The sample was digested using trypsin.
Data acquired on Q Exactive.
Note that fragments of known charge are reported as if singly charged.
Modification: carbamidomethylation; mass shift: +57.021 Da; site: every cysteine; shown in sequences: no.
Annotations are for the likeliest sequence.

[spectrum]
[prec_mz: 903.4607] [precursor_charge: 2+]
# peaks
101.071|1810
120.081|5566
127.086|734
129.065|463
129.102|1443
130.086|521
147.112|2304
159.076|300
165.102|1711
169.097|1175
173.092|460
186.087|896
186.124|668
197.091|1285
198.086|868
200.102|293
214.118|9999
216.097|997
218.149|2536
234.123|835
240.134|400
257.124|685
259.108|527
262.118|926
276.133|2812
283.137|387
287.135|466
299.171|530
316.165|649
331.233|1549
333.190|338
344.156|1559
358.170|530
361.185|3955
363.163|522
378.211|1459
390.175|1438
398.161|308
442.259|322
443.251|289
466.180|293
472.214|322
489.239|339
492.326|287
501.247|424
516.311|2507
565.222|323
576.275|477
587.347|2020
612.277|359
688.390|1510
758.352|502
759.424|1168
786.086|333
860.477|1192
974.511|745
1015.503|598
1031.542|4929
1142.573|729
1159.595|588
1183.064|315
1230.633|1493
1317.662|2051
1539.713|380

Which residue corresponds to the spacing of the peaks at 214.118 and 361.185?
A gap of 147.067 fits phenylalanine (F), residue mass 147.068.

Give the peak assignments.
  147.112 y1 +K
  218.149 y2 +A
  331.233 y3 +I
  516.311 y5 +GQ
  587.347 y6 +A
  688.390 y7 +T
  759.424 y8 +A
  860.477 y9 +T
  974.511 y10 +N
  1031.542 y11 +G
  1159.595 y12 +Q
  1230.633 y13 +A
  1317.662 y14 +S
  214.118 b2 +VN
  361.185 b3 +F
  489.239 b4 +Q
  576.275 b5 +S
  129.102 y1-H2O
  130.086 y1-NH3
  442.259 y4-NH3
  1142.573 y12-NH3
  197.091 b2-NH3
  344.156 b3-NH3
  472.214 b4-NH3
  758.352 b7-NH3
  186.124 a2
  333.190 a3
  129.065 internal-AG
  159.076 internal-SA
  173.092 internal-TA
  186.087 internal-QG
  198.086 internal-QS-H2O
  200.102 internal-AQ
  216.097 internal-QS
  234.123 internal-NF-CO
  257.124 internal-AQG
  262.118 internal-NF
  276.133 internal-FQ
  287.135 internal-QSA
  299.171 internal-GQI
  358.170 internal-TAGQ
  363.163 internal-FQS
  390.175 internal-NFQ
  101.071 immonium Q
  120.081 immonium F

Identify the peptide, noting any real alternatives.
1. VNFQSAQGNTATAGQIAK (firm, 99%)

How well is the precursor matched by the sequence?
That is an error of 0.0 ppm, since the calculated m/z is 903.4607.

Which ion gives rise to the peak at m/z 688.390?
For m/z 688.390, the assignment is y7: the last 7 residues (TAGQIAK), charge 1+.

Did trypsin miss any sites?
None present.

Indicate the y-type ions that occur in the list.
y1, y2, y3, y5, y6, y7, y8, y9, y10, y11, y12, y13 and y14.